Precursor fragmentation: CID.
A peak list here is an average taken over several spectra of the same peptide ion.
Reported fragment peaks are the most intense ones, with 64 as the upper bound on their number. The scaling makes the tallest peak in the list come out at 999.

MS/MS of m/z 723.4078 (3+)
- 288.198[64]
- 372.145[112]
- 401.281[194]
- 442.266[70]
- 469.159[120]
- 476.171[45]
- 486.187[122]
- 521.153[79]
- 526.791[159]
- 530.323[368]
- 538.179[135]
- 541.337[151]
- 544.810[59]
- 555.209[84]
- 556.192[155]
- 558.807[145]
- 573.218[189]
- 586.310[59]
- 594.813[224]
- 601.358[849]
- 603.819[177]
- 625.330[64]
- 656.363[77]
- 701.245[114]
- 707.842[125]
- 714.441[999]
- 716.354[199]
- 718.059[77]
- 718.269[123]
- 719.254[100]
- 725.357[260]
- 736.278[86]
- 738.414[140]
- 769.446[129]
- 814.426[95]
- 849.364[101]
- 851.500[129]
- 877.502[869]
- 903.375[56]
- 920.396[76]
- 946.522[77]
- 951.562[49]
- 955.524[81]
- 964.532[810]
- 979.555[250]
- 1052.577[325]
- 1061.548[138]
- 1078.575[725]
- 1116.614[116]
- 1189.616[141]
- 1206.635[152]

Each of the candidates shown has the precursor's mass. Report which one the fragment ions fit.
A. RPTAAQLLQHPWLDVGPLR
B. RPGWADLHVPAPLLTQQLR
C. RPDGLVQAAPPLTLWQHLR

Choice A, RPTAAQLLQHPWLDVGPLR.

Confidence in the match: 99%
Matched peaks:
1052.577,y9
979.555,b9
526.791,y9²⁺
541.337,y5
558.807,b10²⁺
1189.616,y10
738.414,b7
851.500,b8
769.446,y7
1116.614,b10
814.426,b14²⁺
955.524,y8
656.363,y6
442.266,y4
288.198,y2
625.330,b6
586.310,y10-H2O²⁺
951.562,a9